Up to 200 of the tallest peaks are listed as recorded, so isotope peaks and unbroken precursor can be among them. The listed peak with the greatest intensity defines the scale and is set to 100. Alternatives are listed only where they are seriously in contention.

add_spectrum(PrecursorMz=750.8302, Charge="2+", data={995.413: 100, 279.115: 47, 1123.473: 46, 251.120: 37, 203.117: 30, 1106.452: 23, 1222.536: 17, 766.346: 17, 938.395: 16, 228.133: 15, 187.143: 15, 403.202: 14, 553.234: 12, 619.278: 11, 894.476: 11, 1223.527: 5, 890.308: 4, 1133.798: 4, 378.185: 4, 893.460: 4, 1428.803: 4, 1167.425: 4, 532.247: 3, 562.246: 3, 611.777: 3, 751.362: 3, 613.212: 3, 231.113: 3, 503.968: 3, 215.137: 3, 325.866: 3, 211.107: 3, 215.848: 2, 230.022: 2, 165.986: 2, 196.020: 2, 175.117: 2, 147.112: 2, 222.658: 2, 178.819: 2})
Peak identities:
y1: 175.117
int VQ: 228.133
int MV: 231.113
a2: 251.120
b2: 279.115
b3: 378.185
y4: 403.202
y5: 532.247
y11-H2O^2+: 553.234
y11^2+: 562.246
y12^2+: 611.777
y6: 619.278
y7: 766.346
y9: 938.395
y10: 995.413
y11-NH3: 1106.452
y11: 1123.473
y12: 1222.536
Match: FMVQGGDFSEGNGR
Certainty: 99%
Other candidates: none
Monoisotopic mass: 1499.6463 Da
Precursor mass error: -0.3 ppm
Share of listed intensity explained: 77%
Cleavages seen: 9 of 13
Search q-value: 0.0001
From protein: Peptidyl-prolyl cis-trans isomerase G (PPIG, Q13427)
Location: 72-85
Cleavage: one end was not made by the enzyme
Stretches of unproven order: F1-M2, G6-D7, G11-G13

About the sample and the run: The sample derives from Homo sapiens. Recorded for this sample: strain: HCT116; material: cells; treatment: doxorubicin and biotin; dose: doxorubicin 1 µM; biotin 50 µM; time: 24 h; medium: McCoy's 5A with dialyzed FBS; extract: streptavidin enrichment of biotinylated proteins. The sample was digested using trypsin. What were the spectra measured on? Q Exactive. Processing: isotope clusters collapsed and converted to charge 1; other peaks left as measured.